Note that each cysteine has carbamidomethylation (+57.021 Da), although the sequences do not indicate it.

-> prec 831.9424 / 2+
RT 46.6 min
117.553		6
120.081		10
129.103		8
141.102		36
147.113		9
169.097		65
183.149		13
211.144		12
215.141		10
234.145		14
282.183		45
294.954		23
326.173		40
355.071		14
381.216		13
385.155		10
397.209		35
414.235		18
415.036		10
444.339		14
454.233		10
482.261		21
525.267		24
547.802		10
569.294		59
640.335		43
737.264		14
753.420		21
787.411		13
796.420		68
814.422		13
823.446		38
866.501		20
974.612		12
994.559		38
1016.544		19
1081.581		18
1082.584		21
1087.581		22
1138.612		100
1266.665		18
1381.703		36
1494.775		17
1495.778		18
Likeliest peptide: APLDQGSGAILASTFSK [confident]
Theoretical neutral mass: 1661.8625 Da | Bond coverage: 15 of 16
Annotated peaks: 1138.612 y12, 796.420 y16 2+, 169.097 b2, 569.294 y5, 282.183 b3, 640.335 y6, 326.173 internal-PLD, 994.559 y10, 1381.703 y14, 141.102 a2, 397.209 b4, 525.267 b5, 753.420 y7, 482.261 y4, 1082.584 y11 iso1, 866.501 y8, 1495.778 y15 iso1, 1081.581 y11, 1266.665 y13, 1494.775 y15, 234.145 y2, 381.216 y3, 787.411 y16-H2O 2+, 183.149 internal-PL-CO, 211.144 internal-PL, 120.081 imm F, 454.233 internal-PLDQ, 147.113 y1, 129.103 y1-H2O

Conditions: Source species: Homo sapiens. Fragmentation was done with HCD.